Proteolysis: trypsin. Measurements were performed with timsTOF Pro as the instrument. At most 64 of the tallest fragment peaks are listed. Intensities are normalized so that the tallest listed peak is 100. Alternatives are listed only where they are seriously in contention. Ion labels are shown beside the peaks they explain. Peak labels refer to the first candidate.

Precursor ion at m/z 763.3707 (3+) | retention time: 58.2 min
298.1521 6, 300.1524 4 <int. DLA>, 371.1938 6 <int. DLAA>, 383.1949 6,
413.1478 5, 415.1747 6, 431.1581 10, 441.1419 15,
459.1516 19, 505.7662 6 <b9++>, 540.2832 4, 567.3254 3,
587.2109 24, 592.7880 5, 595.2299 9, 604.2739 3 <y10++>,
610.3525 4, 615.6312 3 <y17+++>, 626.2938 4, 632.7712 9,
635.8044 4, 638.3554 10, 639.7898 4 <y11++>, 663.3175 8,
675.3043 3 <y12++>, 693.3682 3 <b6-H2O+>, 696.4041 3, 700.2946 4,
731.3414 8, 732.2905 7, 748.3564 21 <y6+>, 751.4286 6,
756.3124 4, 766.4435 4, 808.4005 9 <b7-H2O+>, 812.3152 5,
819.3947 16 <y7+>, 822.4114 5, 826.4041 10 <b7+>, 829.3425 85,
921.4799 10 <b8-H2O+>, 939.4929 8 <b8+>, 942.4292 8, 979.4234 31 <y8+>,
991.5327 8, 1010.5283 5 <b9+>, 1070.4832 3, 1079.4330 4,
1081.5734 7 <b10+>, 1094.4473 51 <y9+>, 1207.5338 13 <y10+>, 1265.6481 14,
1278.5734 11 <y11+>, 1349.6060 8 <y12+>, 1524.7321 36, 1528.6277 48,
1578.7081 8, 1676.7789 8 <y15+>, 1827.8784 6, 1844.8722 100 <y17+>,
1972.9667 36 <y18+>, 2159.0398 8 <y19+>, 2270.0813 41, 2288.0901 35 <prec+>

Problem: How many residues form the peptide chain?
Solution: A total of 20 residues.

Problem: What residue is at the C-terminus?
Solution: Lysine (K)

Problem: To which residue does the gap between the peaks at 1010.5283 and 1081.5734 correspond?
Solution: The gap amounts to 71.0451; the matching residue is alanine (A) at residue mass 71.0371.

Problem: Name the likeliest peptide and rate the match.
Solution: EWKPAVDLAAIDC[+57.0215]ADESNRK (confidence 0.99)